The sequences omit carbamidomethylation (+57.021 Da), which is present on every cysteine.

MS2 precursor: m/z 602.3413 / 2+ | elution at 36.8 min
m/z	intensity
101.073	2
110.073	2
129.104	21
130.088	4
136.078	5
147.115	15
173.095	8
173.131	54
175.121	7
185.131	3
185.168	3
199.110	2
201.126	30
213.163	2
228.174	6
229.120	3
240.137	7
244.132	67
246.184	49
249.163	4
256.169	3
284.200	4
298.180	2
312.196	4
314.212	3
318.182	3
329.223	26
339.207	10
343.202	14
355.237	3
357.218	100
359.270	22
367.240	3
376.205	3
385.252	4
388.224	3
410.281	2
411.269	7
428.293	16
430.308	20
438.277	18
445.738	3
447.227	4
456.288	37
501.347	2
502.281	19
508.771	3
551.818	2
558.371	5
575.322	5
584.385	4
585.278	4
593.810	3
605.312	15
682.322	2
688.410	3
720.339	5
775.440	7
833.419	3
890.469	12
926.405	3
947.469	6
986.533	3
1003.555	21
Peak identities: 147.115 is y1 | 318.182 is y3 | 447.227 is y4 | 575.322 is y5 | 688.410 is y6 | 775.440 is y7 | 388.224 is y7++ | 890.469 is y8 | 445.738 is y8++ | 1003.555 is y9 | 502.281 is y9++ | 551.818 is y10++ | 201.126 is b2 | 314.212 is b3 | 129.104 is y1-H2O | 130.088 is y1-NH3 | 986.533 is y9-NH3 | 173.131 is a2 | 329.223 is int SLK
Sequences that fit:
- TVLDSLKENGK, 99%
Formula: C51H90N14O19
Mass error: +14.4 ppm
Bonds covered: 9 of 10
Protein match: Phosphopentomutase (deoB, A0AAW9JTJ2)
Residues: 219-229
Taxon: Carnobacterium maltaromaticum
Neutral mass: 1202.668 Da
Order not fixed by the main ion series: N9-G10

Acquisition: The sample: material: bacterial cells; medium: meat simulation medium; time: exponential growth phase. Enzymatic digestion was performed using trypsin. Data were collected with HCD fragmentation on Q Exactive HF-X.